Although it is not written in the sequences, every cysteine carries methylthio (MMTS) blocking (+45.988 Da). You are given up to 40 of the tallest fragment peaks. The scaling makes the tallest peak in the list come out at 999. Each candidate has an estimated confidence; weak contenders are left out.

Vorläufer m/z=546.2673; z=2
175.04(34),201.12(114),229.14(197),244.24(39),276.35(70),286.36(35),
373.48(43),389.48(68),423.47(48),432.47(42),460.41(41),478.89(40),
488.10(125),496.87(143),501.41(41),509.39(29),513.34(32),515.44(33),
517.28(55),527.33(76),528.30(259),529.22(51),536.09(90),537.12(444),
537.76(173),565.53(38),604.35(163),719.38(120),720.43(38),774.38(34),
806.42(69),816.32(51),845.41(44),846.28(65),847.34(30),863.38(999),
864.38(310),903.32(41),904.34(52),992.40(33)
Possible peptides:
1) VEGSDSQLTR, 99%
Elemental formula: C43H74N14O19 | Backbone bonds with an ion: 8 of 9 | Observed mass: 1090.520 Da | Residues whose order the peaks leave open: Q7-L8
Assignments:
175.04(34) y1,201.12(114) a2,229.14(197) b2,244.24(39) unknown,276.35(70) unknown,286.36(35) unknown,
373.48(43) unknown,389.48(68) unknown,423.47(48) unknown,432.47(42) unknown,460.41(41) unknown,478.89(40) unknown,
488.10(125) b5,496.87(143) y9++,501.41(41) unknown,509.39(29) unknown,513.34(32) unknown,515.44(33) unknown,
517.28(55) y4,527.33(76) unknown,528.30(259) unknown,529.22(51) unknown,536.09(90) unknown,537.12(444) precursor-H2O++,
537.76(173) unknown,565.53(38) unknown,604.35(163) y5,719.38(120) y6,720.43(38) y6 13C,774.38(34) unknown,
806.42(69) y7,816.32(51) b8,845.41(44) y8-H2O,846.28(65) unknown,847.34(30) unknown,863.38(999) y8,
864.38(310) y8 13C,903.32(41) unknown,904.34(52) unknown,992.40(33) y9

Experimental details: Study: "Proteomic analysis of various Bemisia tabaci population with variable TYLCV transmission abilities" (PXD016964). organism=Bemisia tabaci. Whole-body proteomes of nine laboratory-reared whitefly populations from two cryptic species (MEAM1 and MED) differing in their ability to transmit Tomato yellow leaf curl virus were compared. The aim was to find insect and bacterial symbiont proteins associated with efficient virus transmission, with three biological and three technical replicates per population. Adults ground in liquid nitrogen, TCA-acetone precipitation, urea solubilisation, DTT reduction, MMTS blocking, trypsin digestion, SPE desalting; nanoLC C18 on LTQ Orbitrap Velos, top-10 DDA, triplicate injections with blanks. Sample conditions: material: whole adult insects; medium: cotton seedlings. The protein sample was treated with trypsin for digestion. Which instrument? LTQ Orbitrap Velos. Fragments were measured at unit resolution, so match them within 0.5 m/z.